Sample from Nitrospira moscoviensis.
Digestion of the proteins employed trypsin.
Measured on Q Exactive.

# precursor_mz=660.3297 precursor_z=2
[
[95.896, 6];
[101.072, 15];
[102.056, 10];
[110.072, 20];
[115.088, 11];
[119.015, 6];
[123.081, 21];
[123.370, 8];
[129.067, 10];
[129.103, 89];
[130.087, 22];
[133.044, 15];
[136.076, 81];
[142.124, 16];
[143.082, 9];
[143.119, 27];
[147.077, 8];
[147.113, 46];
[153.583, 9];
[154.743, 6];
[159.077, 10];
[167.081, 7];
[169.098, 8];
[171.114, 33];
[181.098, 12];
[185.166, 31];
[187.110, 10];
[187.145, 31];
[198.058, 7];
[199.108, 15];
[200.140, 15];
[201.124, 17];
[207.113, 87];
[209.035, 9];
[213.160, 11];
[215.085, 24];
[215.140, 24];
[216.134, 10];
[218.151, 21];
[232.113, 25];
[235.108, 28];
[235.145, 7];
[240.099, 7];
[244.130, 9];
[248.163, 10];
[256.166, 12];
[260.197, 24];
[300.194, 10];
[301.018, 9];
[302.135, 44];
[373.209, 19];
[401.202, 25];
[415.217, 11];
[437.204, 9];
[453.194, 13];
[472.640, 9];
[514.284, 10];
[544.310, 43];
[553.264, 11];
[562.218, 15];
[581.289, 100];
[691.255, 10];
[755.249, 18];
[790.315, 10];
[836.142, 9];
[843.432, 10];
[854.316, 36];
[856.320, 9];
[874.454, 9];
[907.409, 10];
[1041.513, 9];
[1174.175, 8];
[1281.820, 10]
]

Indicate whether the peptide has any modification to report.
Yes, the peptide has oxidation on M6.

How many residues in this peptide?
12 residues long.

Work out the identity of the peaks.
129.103 y1-H2O+
147.113 y1+
544.310 y5+
187.145 a2+
215.140 b2+
130.087 y1-NH3+
218.151 y2+
201.124 y2-NH3+
101.072 imm Q
200.140 y2-H2O+
553.264 y10++
514.284 b5+

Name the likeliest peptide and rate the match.
1. ITPTTM(ox)DPTQAK, 0.99

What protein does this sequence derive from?
Membrane protein insertase YidC (oxaA, A0A0K2G780), residues 493 to 504.